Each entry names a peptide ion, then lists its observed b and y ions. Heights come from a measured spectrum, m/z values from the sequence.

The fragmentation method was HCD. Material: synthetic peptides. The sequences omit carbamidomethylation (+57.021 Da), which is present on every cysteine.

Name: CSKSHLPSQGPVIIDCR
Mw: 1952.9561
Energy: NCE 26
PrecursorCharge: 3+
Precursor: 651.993
data:
  335.1496: 0.545  # y2
  436.7366: 0.364  # y7(2+)
  450.1765: 0.091  # y3
  513.2453: 0.273  # b9(2+)
  541.7560: 0.273  # b10(2+)
  563.2606: 0.273  # y4
  600.2559: 0.091  # b5
  621.3190: 1.000  # y11(2+)
  639.8166: 0.273  # b12(2+)
  676.3447: 0.364  # y5
  713.3399: 0.636  # b6
  810.3927: 0.455  # b7
  872.4658: 0.364  # y7
  929.4873: 0.455  # y8
  1082.5048: 0.182  # b10

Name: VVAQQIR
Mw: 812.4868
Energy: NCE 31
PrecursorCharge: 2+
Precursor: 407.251
data:
  175.1190: 0.080  # y1
  199.1441: 0.150  # b2
  288.2030: 0.030  # y2
  416.2616: 0.070  # y3
  544.3202: 0.120  # y4
  615.3573: 1.000  # y5
  714.4257: 0.160  # y6

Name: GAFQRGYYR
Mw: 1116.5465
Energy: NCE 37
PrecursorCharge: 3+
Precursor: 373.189
data:
  129.0659: 0.160  # b2
  175.1190: 1.000  # y1
  276.1343: 0.070  # b3
  338.1823: 0.180  # y2
  357.6877: 0.120  # y5(2+)
  404.1928: 0.110  # b4
  421.7170: 0.490  # y6(2+)
  472.2247: 0.020  # b8(2+)
  495.2512: 0.580  # y7(2+)
  501.2456: 0.130  # y3
  530.7698: 0.020  # y8(2+)
  558.2671: 0.510  # y4

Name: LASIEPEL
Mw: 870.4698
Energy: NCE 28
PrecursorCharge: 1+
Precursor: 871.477
data:
  185.1284: 0.030  # b2
  261.1445: 0.060  # y2
  272.1605: 0.110  # b3
  358.1973: 1.000  # y3
  385.2445: 0.040  # b4
  487.2399: 0.100  # y4
  514.2871: 0.120  # b5
  600.3239: 0.010  # y5
  740.3825: 0.130  # b7

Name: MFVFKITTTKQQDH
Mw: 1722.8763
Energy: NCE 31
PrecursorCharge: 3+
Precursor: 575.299
data:
  156.0768: 1.000  # y1
  271.1037: 0.150  # y2
  279.1162: 0.750  # b2
  378.1846: 0.180  # b3
  378.6854: 0.050  # y6(2+)
  399.1623: 0.070  # y3
  429.2092: 0.050  # y7(2+)
  479.7331: 0.060  # y8(2+)
  527.2208: 0.080  # y4
  536.2751: 0.150  # y9(2+)
  600.3226: 0.460  # y10(2+)
  655.3158: 0.120  # y5
  673.8568: 0.810  # y11(2+)
  723.3910: 0.970  # y12(2+)
  756.3635: 0.120  # y6
  766.4320: 0.070  # b6
  784.9107: 0.080  # b13(2+)
  796.9252: 0.640  # y13(2+)
  857.4112: 0.130  # y7
  958.4589: 0.430  # y8
  1071.5430: 0.190  # y9
  1199.6378: 0.060  # y10

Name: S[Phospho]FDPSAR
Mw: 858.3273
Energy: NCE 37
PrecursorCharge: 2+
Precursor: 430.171
data:
  175.1190: 0.150  # y1
  215.6241: 0.080  # y4(2+)
  246.1561: 0.030  # y2
  333.1881: 0.100  # y3
  430.2408: 1.000  # y4
  545.2678: 0.060  # y5

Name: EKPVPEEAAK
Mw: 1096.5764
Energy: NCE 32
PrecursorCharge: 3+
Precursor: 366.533
data:
  147.1128: 1.000  # y1
  218.1499: 0.693  # y2
  258.1448: 0.613  # b2
  289.1870: 0.653  # y3
  322.6661: 0.667  # y6(2+)
  355.1976: 0.293  # b3
  418.2296: 0.707  # y4
  454.2660: 0.547  # b4
  547.2722: 0.747  # y5
  644.3250: 0.573  # y6
  680.3614: 0.053  # b6

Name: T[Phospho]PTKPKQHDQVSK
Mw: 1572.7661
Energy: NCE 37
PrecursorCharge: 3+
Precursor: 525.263
data:
  147.1128: 1.000  # y1
  234.1448: 0.780  # y2
  333.2133: 0.140  # y3
  357.1825: 0.280  # y6(2+)
  421.2118: 0.100  # y7(2+)
  461.2718: 0.220  # y4
  485.2592: 0.170  # y8(2+)
  533.7856: 0.970  # y9(2+)
  576.2988: 0.410  # y5
  597.8331: 0.370  # y10(2+)
  648.3569: 0.300  # y11(2+)
  696.8834: 0.330  # y12(2+)
  713.3577: 0.710  # y6
  841.4163: 0.310  # y7
  969.5112: 0.140  # y8
  1066.5640: 0.440  # y9

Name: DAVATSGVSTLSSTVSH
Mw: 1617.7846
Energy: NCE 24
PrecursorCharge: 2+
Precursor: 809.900
data:
  156.0768: 0.360  # y1
  187.0713: 0.200  # b2
  243.1088: 0.110  # y2
  286.1397: 0.600  # b3
  342.1772: 0.090  # y3
  357.1768: 0.400  # b4
  416.2140: 0.070  # y8(2+)
  458.2245: 0.240  # b5
  530.2569: 0.190  # y5
  602.2780: 0.170  # b7
  617.2889: 0.340  # y6
  631.8148: 0.090  # y13(2+)
  667.3333: 0.110  # y14(2+)
  701.3464: 0.250  # b8
  716.8676: 0.060  # y15(2+)
  730.3730: 0.180  # y7
  788.3785: 0.130  # b9
  831.4207: 0.250  # y8
  918.4527: 1.000  # y9
  1017.5211: 0.220  # y10
  1074.5426: 0.540  # y11
  1161.5746: 0.450  # y12
  1262.6223: 0.380  # y13
  1333.6594: 0.240  # y14

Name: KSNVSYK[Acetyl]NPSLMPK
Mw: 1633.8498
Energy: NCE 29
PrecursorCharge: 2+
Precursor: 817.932
data:
  147.1128: 0.210  # y1
  216.1343: 0.030  # b2
  244.1656: 1.000  # y2
  330.1772: 0.040  # b3
  375.2061: 0.240  # y3
  429.2456: 0.070  # b4
  574.2908: 0.040  # b10(2+)
  672.3749: 0.320  # y6
  679.3409: 0.040  # b6
  786.4178: 0.170  # y7
  849.4465: 0.060  # b7
  956.5234: 0.150  # y8
  963.4894: 0.250  # b8
  1119.5867: 0.140  # y9
  1147.5742: 0.060  # b10
  1206.6188: 0.510  # y10
  1260.6583: 0.190  # b11
  1305.6871: 0.050  # y11
  1391.6987: 0.510  # b12
  1506.7621: 0.120  # y13

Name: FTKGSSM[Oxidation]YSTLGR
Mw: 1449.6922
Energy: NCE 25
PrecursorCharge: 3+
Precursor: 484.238
data:
  175.1190: 0.088  # y1
  232.1404: 0.177  # y2
  249.1234: 0.118  # b2
  345.2245: 0.323  # y3
  348.6874: 0.059  # y6(2+)
  378.1733: 0.235  # b7(2+)
  446.2722: 0.853  # y4
  459.7049: 0.059  # b8(2+)
  503.2209: 0.147  # b9(2+)
  533.3042: 1.000  # y5
  601.7953: 0.294  # y11(2+)
  608.3038: 0.118  # b6
  652.3192: 0.265  # y12(2+)
  696.3675: 0.559  # y6
  755.3392: 0.382  # b7
  918.4026: 0.059  # b8

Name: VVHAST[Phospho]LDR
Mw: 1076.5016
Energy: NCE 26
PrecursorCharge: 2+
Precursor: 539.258
data:
  175.1190: 0.070  # y1
  199.1441: 0.050  # b2
  290.1459: 0.020  # y2
  336.2030: 0.200  # b3
  403.2299: 0.060  # y3
  407.2401: 0.070  # b4
  440.1896: 1.000  # y7(2+)
  489.7238: 0.130  # y8(2+)
  494.2722: 0.020  # b5
  671.2760: 0.080  # y5
  742.3131: 0.190  # y6
  879.3720: 0.150  # y7
  903.3972: 0.030  # b8

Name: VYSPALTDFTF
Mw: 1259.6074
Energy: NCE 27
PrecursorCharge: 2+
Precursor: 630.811
data:
  166.0863: 1.000  # y1
  263.1390: 0.320  # b2
  267.1339: 0.580  # y2
  350.1711: 0.190  # b3
  414.2024: 0.100  # y3
  518.2609: 0.070  # b5
  529.2293: 0.050  # y4
  732.3926: 0.150  # b7
  743.3610: 0.040  # y6
  847.4196: 0.230  # b8
  911.4509: 0.170  # y8
  994.4880: 0.150  # b9
  998.4829: 0.070  # y9
  1095.5356: 0.090  # b10